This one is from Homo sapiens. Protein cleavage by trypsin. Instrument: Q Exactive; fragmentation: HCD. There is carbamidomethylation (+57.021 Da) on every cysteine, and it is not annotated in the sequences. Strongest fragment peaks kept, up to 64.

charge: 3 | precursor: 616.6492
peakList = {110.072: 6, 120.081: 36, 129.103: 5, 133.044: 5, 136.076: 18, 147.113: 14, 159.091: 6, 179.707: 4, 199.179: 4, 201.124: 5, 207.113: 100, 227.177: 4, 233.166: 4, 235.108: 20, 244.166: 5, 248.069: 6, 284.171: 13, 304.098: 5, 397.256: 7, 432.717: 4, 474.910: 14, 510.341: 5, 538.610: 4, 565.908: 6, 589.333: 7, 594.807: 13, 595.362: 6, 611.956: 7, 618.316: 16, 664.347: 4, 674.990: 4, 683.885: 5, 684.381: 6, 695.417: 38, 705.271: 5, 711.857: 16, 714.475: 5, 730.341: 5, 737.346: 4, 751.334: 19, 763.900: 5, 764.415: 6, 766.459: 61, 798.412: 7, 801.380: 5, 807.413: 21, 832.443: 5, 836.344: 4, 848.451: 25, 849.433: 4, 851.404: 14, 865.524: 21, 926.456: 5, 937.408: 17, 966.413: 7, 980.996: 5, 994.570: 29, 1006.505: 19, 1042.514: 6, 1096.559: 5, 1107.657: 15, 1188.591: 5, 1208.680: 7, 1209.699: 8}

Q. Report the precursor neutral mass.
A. 1846.926 Da. Working: subtract the proton mass 1.00728 from the m/z, then multiply by 3.

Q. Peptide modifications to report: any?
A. Modifications to report: none.

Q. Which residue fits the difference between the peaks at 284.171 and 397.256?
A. With a residue mass of 113.084, leucine or isoleucine (L/I) matches the gap of 113.085.

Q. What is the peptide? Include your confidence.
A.
1) SFSCSATLEVAGQLIHK [0.99]

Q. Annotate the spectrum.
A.
110.072 → H immonium
120.081 → F immonium
129.103 → y1-H2O
133.044 → C(cam) immonium
147.113 → y1
199.179 → internal-LI-CO
207.113 → a2
227.177 → internal-LI
235.108 → b2
248.069 → internal-SC
284.171 → y2
397.256 → y3
510.341 → y4
683.885 → y13++
684.381 → y13++ iso1
695.417 → y6
763.900 → y14++
766.459 → y7
798.412 → y15-H2O++
807.413 → y15++
851.404 → b16++
865.524 → y8
994.570 → y9
1107.657 → y10
1208.680 → y11

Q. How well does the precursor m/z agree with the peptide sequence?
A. Expected m/z 616.6489; deviation +0.6 ppm.

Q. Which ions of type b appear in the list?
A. b2 and b16.